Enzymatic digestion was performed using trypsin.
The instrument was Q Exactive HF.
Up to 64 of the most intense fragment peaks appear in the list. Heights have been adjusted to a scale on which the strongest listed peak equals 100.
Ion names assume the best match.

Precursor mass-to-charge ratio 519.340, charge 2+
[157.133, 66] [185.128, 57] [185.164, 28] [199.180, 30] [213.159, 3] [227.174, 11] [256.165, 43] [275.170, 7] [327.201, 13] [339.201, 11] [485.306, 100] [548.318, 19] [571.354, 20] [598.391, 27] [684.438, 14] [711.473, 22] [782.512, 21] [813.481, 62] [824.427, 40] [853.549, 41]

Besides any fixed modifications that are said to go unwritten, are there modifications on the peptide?
Nope.

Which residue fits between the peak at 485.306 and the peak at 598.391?
A residue mass of 113.084, that of leucine or isoleucine (L/I), matches the observed gap of 113.085.

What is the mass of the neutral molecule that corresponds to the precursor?
From (m/z − 1.00728) × 2 we get 1036.665 Da.

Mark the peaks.
485.306 [y4], 157.133 [a2], 185.128 [b2], 256.165 [b3], 853.549 [y8], 199.180 [int LL-CO], 598.391 [y5], 711.473 [y6], 782.512 [y7], 327.201 [b4], 339.201 [int PLQ], 227.174 [int LL], 275.170 [y2]

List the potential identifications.
ALAALLPLQK [99%]

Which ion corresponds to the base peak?
The ion at m/z 485.306 is y4, corresponding to the last 4 residues (PLQK), charge 1+.